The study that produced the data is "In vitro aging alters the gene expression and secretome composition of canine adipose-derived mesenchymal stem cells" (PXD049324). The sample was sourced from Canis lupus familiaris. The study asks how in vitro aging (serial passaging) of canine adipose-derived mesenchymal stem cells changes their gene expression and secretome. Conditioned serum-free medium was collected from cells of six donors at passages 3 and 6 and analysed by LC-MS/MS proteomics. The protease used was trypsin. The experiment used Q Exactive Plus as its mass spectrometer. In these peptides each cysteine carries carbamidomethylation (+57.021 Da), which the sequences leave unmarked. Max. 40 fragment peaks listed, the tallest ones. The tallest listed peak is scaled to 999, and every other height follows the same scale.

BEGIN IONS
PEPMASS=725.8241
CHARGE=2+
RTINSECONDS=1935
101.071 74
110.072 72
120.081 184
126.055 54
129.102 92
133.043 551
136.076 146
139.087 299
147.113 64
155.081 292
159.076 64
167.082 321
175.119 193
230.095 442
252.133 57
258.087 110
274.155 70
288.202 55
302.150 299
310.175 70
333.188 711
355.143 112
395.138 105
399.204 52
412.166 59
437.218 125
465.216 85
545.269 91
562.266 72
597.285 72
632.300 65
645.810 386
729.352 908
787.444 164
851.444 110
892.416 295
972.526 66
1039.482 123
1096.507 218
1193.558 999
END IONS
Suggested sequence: CPPGFYPSPDGTR
Est. probability: 99%
Molecular formula: C64H91N17O20S
Calculated monoisotopic mass: 1449.6347 Da
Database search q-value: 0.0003
Measured neutral mass: 1449.634 Da
Residues the ladder does not order: P9-D10, G11-T12
What each peak is: 120.08 is immonium F, 133.04 is a_1, 136.08 is immonium Y, 155.08 is int. PG, 159.08 is int. GT, 175.12 is y_1, 230.10 is a_2, 252.13 is int. PPG, 258.09 is b_2, 302.15 is int. PGF, 333.19 is y_3, 355.14 is b_3, 399.20 is int. PPGF, 412.17 is b_4, 465.22 is int. PGFY, 545.27 is y_5, 562.27 is int. PPGFY, 597.29 is y_11^2+, 632.30 is y_6, 645.81 is y_12^2+, 729.35 is y_7, 892.42 is y_8, 1039.48 is y_9, 1096.51 is y_10, 1193.56 is y_11